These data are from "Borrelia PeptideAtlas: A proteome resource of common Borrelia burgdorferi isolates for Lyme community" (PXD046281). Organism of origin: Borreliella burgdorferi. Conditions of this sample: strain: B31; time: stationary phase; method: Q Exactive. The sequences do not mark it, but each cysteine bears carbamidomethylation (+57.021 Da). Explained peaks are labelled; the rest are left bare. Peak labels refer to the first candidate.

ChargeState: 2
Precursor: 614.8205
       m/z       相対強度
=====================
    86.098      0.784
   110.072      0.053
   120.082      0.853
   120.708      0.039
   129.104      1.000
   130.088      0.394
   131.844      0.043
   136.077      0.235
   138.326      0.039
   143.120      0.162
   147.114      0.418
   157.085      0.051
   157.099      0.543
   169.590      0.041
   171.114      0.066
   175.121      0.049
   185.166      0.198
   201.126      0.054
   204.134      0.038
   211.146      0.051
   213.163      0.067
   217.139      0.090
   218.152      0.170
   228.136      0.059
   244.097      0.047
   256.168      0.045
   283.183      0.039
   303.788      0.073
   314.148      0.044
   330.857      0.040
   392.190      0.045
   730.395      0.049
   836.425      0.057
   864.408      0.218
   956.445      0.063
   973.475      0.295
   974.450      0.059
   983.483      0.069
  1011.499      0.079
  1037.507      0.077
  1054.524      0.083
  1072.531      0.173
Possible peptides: no reliable match
Neutral mass: 1227.626 Da